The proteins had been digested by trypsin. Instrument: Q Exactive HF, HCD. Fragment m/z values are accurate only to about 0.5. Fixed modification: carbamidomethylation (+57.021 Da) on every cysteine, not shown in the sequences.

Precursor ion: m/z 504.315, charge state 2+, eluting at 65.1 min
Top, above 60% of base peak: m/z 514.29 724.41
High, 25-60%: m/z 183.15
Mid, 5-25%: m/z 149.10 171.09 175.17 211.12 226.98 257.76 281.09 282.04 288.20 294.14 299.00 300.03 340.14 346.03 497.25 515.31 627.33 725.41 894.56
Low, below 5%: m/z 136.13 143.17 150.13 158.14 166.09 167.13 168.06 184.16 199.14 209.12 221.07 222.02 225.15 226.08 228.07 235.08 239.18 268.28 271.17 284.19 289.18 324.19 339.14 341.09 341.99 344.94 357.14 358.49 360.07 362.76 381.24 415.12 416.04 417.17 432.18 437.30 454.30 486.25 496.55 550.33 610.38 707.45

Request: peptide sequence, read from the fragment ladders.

The precursor m/z of 504.315 at charge 2+ translates to a neutral mass of 1006.615 Da.

Here is the y series, read from the C-terminus and starting from water plus a proton (19.018):
y1 175.17: +156.15 = R
y2 288.20: +113.03 = L/I
y4 514.29: +226.09 = tentatively E + P, or L/I + L/I, order unknown
y5 627.33: +113.04 = L/I
y6 724.41: +97.08 = P
y8 894.56: +170.15 = tentatively A + V, or G + L/I, order unknown
Delta mass, final y ion to intact peptide (MH+): 113.06 = L/I

We read the b series from the N-terminus, starting from a proton (1.007):
b2 171.09: +170.08 = tentatively A + V, or G + L/I, order unknown
b4 381.24: +210.15 = tentatively L/I + P, order unknown

Joining the ladders at b 171.09 and y 894.56: 57.02 = G
Joining the ladders at b 171.09 and y 724.41: 113.13 = L/I

The steps fix LGLPL<226.09>LR, where a mass stands for residues that they leave open. L = Leu or Ile.

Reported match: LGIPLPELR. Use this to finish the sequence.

226.09 Da is PE, whose residues add up to 226.095.
The peptide's calculated mass is 1006.618 Da.

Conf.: very strong
Ions assigned: 175.17 = y1+; 288.20 = y2+; 514.29 = y4+; 257.76 = y4++; 627.33 = y5+; 724.41 = y6+; 362.76 = y6++; 894.56 = y8+; 171.09 = b2+; 381.24 = b4+; 271.17 = y2-NH3+; 497.25 = y4-NH3+; 707.45 = y6-NH3+; 515.31 = y4+ isotope; 725.41 = y6+ isotope